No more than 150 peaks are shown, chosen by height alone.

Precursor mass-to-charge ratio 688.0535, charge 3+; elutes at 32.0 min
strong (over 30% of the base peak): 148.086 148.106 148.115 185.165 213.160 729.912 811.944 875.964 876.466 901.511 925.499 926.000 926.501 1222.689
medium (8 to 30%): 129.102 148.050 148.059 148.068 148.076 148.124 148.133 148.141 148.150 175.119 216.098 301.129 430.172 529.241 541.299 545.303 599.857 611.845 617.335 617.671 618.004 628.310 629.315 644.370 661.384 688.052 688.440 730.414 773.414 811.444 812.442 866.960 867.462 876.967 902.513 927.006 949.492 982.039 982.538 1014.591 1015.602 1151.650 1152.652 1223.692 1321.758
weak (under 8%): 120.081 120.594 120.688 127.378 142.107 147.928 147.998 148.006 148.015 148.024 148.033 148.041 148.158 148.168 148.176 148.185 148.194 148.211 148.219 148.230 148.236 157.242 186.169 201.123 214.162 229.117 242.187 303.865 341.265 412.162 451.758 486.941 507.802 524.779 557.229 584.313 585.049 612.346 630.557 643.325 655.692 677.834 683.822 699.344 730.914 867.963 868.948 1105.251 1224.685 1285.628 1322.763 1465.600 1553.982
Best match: VLVEYHVAHLKEVEQLR
Match probability: 0.99
Competing matches: none in contention
Modified residues: none; Molecular formula: C94H152N26O26; Calculated monoisotopic mass: 2061.1371 Da; Explained intensity: 67%; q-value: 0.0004; Stretches of unproven order: E14-L16
Assignments:
y1	175.119
a2	185.165
a2 13C	186.169
internal-VE-CO	201.123
b2	213.160
b2 13C	214.162
internal-VE	229.117
internal-LK	242.187
internal-YH	301.129
internal-EYH-H2O	412.162
internal-EYH	430.172
y8^2	507.802
b9^2	524.779
internal-VEYH	529.241
y4	545.303
y14^3	584.313
y10^2	611.845
y10^2 13C	612.346
y15^3	617.335
y15^3 13C	617.671
y15^3 13C2	618.004
y5	644.370
y11^2	661.384
prec^3	688.052
y12^2	729.912
y12^2 13C	730.414
y12^2 13C2	730.914
y6	773.414
y13^2	811.444
y13^2 13C	811.944
y13^2 13C2	812.442
y14-H2O^2	866.960
y14-H2O^2 13C	867.462
y14-H2O^2 13C2	867.963
y14^2	875.964
y14^2 13C	876.466
y14^2 13C2	876.967
y7	901.511
y7 13C	902.513
y15^2	925.499
y15^2 13C	926.000
y15^2 13C2	926.501
y15^2 13C3	927.006
y16^2	982.039
y16^2 13C	982.538
y8	1014.591
y8 13C	1015.602
y9	1151.650
y9 13C	1152.652
y10	1222.689
y10 13C	1223.692
y10 13C2	1224.685
y11	1321.758
y11 13C	1322.763

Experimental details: Protein cleavage by trypsin. The instrument was Orbitrap Fusion.